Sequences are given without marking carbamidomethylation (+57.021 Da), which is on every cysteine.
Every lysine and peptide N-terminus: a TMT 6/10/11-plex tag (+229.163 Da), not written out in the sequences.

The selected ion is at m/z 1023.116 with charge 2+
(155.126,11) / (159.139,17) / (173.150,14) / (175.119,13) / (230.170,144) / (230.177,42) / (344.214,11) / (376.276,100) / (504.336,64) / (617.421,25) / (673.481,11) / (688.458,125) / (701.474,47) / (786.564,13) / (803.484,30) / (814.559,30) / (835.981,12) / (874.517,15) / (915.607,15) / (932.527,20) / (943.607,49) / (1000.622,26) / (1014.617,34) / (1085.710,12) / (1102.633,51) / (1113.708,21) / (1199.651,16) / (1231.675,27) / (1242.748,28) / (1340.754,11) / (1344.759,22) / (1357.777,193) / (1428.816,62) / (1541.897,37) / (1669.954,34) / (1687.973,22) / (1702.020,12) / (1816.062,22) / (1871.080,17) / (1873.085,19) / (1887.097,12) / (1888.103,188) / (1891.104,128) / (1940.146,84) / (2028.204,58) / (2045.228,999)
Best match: NKLEGLEDALQK
Reliability: 99%
Intensity explained: 75%
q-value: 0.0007
Observed mass: 2044.217 Da
Order not shown by the fragments: none
Labelled peaks: 230.170 tag ion, 344.214 b1, 376.276 y1, 504.336 y2, 617.421 y3, 673.481 a2, 688.458 y4, 701.474 b2, 786.564 a3, 803.484 y5, 814.559 b3, 915.607 a4, 932.527 y6, 943.607 b4, 1000.622 b5, 1085.710 a6, 1102.633 y8, 1113.708 b6, 1231.675 y9, 1242.748 b7, 1340.754 b8-NH3, 1344.759 y10, 1357.777 b8, 1428.816 b9, 1541.897 b10, 1669.954 b11, 1702.020 y11, 2045.228 precursor

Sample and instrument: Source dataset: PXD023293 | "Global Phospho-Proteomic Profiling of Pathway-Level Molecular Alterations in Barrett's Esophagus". The sample was obtained from Homo sapiens. Sample conditions: material: esophageal biopsy; multiplexed: Barrett's esophagus, paired adjacent normal and non-Barrett's control biopsies. Proteolysis was carried out with trypsin. Mass spectrometer: Q Exactive HF-X. Fragments with a clear isotope pattern were recalculated as singly charged ions.